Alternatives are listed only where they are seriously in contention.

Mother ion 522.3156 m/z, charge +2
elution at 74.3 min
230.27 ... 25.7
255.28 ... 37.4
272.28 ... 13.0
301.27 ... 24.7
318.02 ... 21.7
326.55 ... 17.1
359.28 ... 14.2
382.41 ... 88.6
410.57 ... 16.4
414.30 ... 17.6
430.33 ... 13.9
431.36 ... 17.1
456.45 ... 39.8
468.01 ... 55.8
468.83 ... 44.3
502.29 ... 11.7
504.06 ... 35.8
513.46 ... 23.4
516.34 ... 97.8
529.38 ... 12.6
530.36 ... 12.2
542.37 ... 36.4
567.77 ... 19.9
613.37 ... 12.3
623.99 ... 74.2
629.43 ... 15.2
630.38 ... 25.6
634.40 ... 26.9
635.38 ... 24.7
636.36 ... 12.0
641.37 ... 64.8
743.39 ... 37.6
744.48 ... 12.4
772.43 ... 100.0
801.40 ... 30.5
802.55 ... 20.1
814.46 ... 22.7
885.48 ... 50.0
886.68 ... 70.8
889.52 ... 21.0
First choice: [+229.1629]-ALQVMPR (0.99)
Precursor mass error: +0.6 ppm
Bonds covered: 5 of 6
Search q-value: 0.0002
Protein match: Hypoxia up-regulated protein 1 (PAPYR_1674, A0ABQ8UYX5)
Organism: Paratrimastix pyriformis
Neutral mass: 1042.617 Da
Residues whose order the peaks leave open: P6-R7
Peak assignments: 772.43 = b5 | 641.37 = b4 | 743.39 = y6 | 542.37 = b3 | 630.38 = y5 | 301.27 = b1 | 513.46 = parent-H2O(2+) | 414.30 = b2 | 272.28 = y2 | 744.48 = y6 M+1 | 613.37 = a4 or y5-NH3 | 502.29 = y4

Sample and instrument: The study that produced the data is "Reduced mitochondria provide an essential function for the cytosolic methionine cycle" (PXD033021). Species of origin: Paratrimastix pyriformis. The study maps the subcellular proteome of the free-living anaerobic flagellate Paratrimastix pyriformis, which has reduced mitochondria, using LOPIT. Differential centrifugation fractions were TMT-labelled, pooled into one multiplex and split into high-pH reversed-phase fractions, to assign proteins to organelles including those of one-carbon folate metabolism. The sample: material: cells; tmt channels: differential centrifugation subcellular fractions (LOPIT). The proteins underwent trypsin digestion. Acquisition details: instrument Orbitrap Fusion, fragmentation CID. Fragments were measured at unit resolution, so match them within 0.5 m/z.